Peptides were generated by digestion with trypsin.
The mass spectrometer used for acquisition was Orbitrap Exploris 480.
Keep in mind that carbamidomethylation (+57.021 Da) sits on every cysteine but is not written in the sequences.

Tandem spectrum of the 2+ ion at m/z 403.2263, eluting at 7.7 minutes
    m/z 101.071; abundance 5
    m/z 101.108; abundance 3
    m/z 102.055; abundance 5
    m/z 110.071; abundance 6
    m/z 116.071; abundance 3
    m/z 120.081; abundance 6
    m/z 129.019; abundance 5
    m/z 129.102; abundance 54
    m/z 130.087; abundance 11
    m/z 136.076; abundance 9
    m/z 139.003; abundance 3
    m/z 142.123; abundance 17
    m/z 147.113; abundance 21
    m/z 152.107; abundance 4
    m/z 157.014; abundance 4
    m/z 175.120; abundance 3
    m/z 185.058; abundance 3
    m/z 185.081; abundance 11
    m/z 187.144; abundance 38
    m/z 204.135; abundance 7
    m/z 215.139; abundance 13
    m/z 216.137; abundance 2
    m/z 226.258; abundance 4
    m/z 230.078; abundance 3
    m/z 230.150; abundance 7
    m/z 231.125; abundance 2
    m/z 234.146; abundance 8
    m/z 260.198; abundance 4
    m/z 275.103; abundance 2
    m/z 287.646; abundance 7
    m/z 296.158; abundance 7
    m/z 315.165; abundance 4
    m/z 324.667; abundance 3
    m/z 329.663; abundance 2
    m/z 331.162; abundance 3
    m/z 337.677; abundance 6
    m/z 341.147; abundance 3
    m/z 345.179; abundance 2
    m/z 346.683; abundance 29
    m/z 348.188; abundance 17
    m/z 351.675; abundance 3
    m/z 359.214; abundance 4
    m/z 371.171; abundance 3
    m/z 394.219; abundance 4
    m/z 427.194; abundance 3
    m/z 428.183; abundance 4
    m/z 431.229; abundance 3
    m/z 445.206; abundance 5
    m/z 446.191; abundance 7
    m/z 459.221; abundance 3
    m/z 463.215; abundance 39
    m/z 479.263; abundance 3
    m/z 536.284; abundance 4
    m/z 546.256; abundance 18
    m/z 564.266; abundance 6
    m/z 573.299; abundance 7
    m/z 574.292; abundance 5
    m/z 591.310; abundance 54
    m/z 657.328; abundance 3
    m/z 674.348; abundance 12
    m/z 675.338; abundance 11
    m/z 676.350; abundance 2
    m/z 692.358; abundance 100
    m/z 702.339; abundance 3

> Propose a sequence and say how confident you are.
1. ITKDNSK: firm, 99%

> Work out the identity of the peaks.
y6 692.358, y1-H2O 129.102, y5 591.310, y4 463.215, a2 187.144, y6²⁺ 346.683, y1 147.113, y3 348.188, b2 215.139, y6-H2O 674.348, y1-NH3 130.087, y6-NH3 675.338, y2 234.146, y5-H2O 573.299, y4-NH3 446.191, int. TK 230.150, y5²⁺ 296.158, y5-NH3²⁺ 287.646, y6-H2O²⁺ 337.677, y4-H2O 445.206, precursor-H2O²⁺ 394.219, int. TKDN 459.221, y3-NH3 331.162, immonium K 101.108, int. DN 230.078, y2-H2O 216.137, int. TKD 345.179

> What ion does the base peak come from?
That's y6 at m/z 692.358, in other words the last 6 residues (TKDNSK), charge 1+.

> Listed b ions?
b2.

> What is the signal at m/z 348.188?
The m/z 348.188 peak is y3, meaning the last 3 residues (NSK), charge 1+.